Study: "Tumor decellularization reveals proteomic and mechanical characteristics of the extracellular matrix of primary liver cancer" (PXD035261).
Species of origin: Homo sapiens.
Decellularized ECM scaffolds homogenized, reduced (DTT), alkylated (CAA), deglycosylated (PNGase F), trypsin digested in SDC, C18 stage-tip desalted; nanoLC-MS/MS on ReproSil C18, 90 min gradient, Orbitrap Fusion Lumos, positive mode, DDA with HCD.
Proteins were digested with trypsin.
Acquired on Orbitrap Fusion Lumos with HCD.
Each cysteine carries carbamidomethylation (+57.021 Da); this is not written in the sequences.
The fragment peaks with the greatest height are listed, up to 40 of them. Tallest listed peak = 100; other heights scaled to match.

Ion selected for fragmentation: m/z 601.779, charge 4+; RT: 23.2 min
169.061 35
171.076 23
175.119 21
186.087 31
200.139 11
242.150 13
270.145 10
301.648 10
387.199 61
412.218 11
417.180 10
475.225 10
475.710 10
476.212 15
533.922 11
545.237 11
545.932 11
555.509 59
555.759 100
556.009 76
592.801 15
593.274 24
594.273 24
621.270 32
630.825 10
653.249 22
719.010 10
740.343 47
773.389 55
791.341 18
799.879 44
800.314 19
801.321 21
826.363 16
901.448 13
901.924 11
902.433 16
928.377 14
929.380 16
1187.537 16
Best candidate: GQP[Oxidation]GVM[Oxidation]GFP[Oxidation]GP[Oxidation]KGNDGAP[Oxidation]GKNGER
Probability correct: 40%
Observed mass: 2403.087 Da
Identified fragments:
b2-NH3 169.061
y1 175.119
b2 186.087
internal P[Oxidation]GV 270.145
y7(2+) 387.199
internal P[Oxidation]GP[Oxidation]K 412.218
internal P[Oxidation]GVM[Oxidation] 417.180
y4 475.225
y22(4+) 555.509
y22(4+)+i 555.759
y22(4+)+2i 556.009
y12(2+) 594.273
internal P[Oxidation]GVM[Oxidation]GF 621.270
y22(3+) 740.343
y7 773.389
y16(2+) 799.879
y9 901.448
y18(2+) 901.924
y18(2+)+i 902.433
y12 1187.537